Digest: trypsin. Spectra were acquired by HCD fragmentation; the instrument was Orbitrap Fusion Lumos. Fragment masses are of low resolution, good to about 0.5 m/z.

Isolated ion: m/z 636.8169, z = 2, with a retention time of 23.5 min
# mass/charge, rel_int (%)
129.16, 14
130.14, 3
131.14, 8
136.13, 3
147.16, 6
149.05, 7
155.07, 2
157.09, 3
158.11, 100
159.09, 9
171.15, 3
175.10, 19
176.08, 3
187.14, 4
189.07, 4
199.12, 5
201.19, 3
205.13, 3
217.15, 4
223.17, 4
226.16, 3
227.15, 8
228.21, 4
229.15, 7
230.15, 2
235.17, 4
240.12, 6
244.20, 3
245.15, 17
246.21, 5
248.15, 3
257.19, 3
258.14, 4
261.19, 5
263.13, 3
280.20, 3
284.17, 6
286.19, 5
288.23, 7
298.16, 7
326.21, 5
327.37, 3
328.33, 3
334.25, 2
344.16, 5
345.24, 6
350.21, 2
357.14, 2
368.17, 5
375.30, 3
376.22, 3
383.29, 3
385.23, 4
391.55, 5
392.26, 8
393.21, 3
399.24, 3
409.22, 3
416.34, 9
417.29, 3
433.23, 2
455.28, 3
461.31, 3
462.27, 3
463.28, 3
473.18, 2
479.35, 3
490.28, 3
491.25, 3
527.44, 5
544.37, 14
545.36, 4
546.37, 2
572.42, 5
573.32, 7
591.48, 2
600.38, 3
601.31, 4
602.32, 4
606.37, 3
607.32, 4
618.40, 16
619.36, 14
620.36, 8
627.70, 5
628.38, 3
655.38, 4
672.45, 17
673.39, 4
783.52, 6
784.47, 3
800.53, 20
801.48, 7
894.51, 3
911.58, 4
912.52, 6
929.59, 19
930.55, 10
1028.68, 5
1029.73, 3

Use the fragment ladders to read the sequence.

Precursor m/z 636.8169, charge 2+, neutral mass 1271.619 Da.

y ions in order from the C-terminus, measured from water plus a proton (19.018):
y1 175.10: +156.08 = R
y2 288.23: +113.13 = L/I
y3 416.34: +128.11 = K/Q
y4 544.37: +128.03 = K/Q
y5 672.45: +128.08 = K/Q
y6 800.53: +128.08 = K/Q
y7 929.59: +129.06 = E
y8 1028.68: +99.09 = V
Delta mass, final y ion to intact peptide (MH+): 243.95 = a gap consistent with D + E, or F + P, or L/I + M, or M(+15.99) + P

b ladder (N-terminus first), start = proton (1.007):
b2 245.15: +244.14 = a gap consistent with D + E, or F + P, or L/I + M, or M(+15.99) + P
b3 344.16: +99.01 = V
b4 473.18: +129.02 = E
b5 601.31: +128.13 = K/Q

Reading, N- to C-terminus: (244.14 Da)VE(K/Q)(K/Q)(K/Q)(K/Q)LR (unresolved stretches are given as masses). I and L are not distinguished.

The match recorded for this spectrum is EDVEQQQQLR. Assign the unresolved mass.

244.14: ED, 244.070 by calculation
The whole peptide comes to 1271.611 Da, against 1271.619 measured.

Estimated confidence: 99%
Assigned peaks: y1-NH3 (158.11), y1 (175.10), a2 (217.15), b2-H2O (227.15), b2 (245.15), y2 (288.23), b3-H2O (326.21), b3 (344.16), y3 (416.34), y3 13C (417.29), b4-H2O (455.28), b4 (473.18), y4 (544.37), y4 13C (545.36), b5 (601.31), y5-NH3 (655.38), y5 (672.45), y5 13C (673.39), y6-NH3 (783.52), y6-NH3 13C (784.47), y6 (800.53), y6 13C (801.48), y7-H2O (911.58), y7-NH3 (912.52), y7 (929.59), y7 13C (930.55), y8 (1028.68), y8 13C (1029.73)